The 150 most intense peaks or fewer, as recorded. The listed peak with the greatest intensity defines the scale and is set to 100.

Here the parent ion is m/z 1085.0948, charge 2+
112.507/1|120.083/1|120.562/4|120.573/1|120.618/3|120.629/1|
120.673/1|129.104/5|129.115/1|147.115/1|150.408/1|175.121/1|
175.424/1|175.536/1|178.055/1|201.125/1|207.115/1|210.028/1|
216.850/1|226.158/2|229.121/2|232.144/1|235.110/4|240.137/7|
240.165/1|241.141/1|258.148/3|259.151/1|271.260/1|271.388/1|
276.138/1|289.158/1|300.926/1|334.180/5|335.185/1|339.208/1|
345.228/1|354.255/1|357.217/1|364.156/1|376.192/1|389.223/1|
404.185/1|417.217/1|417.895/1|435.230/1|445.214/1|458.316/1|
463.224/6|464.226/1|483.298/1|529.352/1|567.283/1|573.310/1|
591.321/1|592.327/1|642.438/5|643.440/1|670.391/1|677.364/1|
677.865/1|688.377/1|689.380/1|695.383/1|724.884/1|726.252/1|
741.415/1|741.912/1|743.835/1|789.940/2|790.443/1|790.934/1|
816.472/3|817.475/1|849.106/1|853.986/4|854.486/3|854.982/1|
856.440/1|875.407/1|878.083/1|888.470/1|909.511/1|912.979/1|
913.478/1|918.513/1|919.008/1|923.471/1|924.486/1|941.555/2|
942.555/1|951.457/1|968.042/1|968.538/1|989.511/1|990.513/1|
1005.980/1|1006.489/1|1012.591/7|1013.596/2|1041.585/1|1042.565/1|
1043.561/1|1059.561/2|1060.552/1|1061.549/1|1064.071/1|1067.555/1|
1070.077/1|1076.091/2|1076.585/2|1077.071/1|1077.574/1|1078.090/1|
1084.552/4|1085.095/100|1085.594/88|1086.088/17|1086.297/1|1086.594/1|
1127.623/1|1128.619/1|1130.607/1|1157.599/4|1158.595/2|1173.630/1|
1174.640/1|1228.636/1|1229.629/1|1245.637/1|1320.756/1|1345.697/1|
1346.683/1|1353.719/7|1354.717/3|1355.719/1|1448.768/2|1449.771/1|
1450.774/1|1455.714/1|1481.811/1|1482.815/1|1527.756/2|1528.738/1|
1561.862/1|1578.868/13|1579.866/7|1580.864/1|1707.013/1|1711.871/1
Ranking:
- SFVEKPKPEDAPSDLAIIGR (firm)
Calculated mass: 2168.1477 Da | Share of listed intensity explained: 88% | Cleavages seen: 16 of 19 | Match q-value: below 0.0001
Ion assignments:
1085.095,prec++
1085.594,prec++ isotope
1086.088,prec++ 2nd isotope
1578.868,y15
1012.591,y10
240.137,EK-H2O internal
1353.719,y13
1579.866,y15 isotope
463.224,b4
642.438,y6
334.180,b3
1157.599,b10
235.110,b2
853.986,y16++
258.148,EK internal
1354.717,y13 isotope
854.486,y16++ isotope
816.472,b7
1076.585,prec-H2O++ isotope
1013.596,y10 isotope
229.121,VE internal
1527.756,b14
1076.091,prec-H2O++
1158.595,b10 isotope
226.158,KP internal
789.940,y15++
941.555,y9
918.513,y17++
357.217,VEK internal
591.321,b5
435.230,a4
232.144,y2
207.115,a2
968.042,y18++
790.443,y15++ isotope
1127.623,y11
919.008,y17++ isotope
1086.594,prec++ 3rd isotope
175.121,y1
1580.864,y15 2nd isotope
345.228,y3
643.440,y6 isotope
1228.636,b11
464.226,b4 isotope
1481.811,y14
688.377,b6
1042.565,b9
968.538,y18++ isotope
677.364,y13++
942.555,y9 isotope
335.185,b3 isotope
120.083,imm. F
445.214,b4-H2O
817.475,b7 isotope
354.255,KPK internal
529.352,y5
677.865,y13++ isotope
567.283,PKPED internal
241.141,EK-H2O internal isotope
1355.719,y13 2nd isotope
458.316,y4
259.151,EK internal isotope
1128.619,y11 isotope
854.982,y16++ 2nd isotope
1043.561,b9 isotope
201.125,VE-CO internal
912.979,b17++
592.327,b5 isotope
1482.815,y14 isotope
909.511,y17-H2O++
1229.629,b11 isotope
1041.585,y19++
856.440,b16++
339.208,VEK-H2O internal
741.415,y14++
741.912,y14++ isotope
483.298,EKPK internal
129.115,imm. R
913.478,b17++ isotope
573.310,b5-H2O
689.380,b6 isotope
1711.871,b16
376.192,FVE internal

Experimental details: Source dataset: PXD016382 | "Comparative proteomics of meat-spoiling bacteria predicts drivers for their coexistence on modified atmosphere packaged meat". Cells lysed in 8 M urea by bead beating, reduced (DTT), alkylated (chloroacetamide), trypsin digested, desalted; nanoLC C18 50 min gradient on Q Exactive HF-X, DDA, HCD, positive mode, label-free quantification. Protease for the digest: trypsin. The instrument in this experiment was Q Exactive HF-X; ions were fragmented by HCD.